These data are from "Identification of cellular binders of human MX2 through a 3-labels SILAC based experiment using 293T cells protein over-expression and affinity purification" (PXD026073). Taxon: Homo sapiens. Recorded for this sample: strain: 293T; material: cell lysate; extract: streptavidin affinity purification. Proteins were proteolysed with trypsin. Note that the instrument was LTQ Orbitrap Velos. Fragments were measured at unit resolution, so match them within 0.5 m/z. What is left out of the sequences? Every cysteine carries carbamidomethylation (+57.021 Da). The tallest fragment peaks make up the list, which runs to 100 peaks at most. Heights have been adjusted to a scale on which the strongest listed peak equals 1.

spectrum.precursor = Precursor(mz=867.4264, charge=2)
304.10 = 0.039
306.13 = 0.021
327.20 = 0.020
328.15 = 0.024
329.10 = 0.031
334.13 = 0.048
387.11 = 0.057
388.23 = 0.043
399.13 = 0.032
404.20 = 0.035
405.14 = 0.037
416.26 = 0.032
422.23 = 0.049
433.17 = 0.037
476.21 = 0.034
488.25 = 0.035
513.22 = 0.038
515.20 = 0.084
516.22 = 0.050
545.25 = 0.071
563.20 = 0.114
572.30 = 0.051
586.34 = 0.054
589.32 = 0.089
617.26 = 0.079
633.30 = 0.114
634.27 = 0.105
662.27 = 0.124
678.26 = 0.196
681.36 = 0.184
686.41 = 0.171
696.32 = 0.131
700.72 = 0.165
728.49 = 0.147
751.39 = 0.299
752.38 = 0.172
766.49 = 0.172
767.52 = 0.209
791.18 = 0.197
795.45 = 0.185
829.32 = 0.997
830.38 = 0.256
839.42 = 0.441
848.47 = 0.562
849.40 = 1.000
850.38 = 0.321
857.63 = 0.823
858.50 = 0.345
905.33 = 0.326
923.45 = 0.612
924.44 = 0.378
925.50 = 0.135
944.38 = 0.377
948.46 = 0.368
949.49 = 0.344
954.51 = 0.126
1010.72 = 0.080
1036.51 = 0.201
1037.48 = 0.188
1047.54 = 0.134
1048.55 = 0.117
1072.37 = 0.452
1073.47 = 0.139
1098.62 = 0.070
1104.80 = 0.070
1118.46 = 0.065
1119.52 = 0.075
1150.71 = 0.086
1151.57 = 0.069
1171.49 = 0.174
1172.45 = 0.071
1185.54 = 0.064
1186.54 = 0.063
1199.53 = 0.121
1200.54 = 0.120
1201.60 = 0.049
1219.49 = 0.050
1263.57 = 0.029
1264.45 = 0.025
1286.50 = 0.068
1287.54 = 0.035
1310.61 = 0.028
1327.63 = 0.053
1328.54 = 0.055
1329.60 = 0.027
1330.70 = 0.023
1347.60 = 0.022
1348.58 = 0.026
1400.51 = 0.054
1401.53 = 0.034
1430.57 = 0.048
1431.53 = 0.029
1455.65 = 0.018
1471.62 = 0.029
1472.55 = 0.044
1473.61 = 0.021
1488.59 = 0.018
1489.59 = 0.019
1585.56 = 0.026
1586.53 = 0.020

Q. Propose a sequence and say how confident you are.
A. FWNDVKDPVSIEER - 0.99

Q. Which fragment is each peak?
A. 304.10 y2, 433.17 y3, 633.30 y5, 829.32 y7, 944.38 y8, 1072.37 y9, 1171.49 y10, 1286.50 y11, 1400.51 y12, 700.72 y12 2+, 334.13 b2, 563.20 b4, 662.27 b5, 905.33 b7, 1430.57 b12, 545.25 b4-H2O, 306.13 a2, 830.38 y7 iso1, 1073.47 y9 iso1, 1172.45 y10 iso1, 1287.54 y11 iso1, 1401.53 y12 iso1, 1431.53 b12 iso1

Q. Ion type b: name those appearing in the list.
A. b2, b4, b5, b7 and b12.

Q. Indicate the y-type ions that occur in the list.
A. y2, y3, y5, y7, y8, y9, y10, y11 and y12.

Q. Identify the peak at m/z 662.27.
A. The ion at m/z 662.27 is b5, corresponding to the first 5 residues (FWNDV), charge 1+.

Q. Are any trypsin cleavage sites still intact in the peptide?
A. 1 (after K6).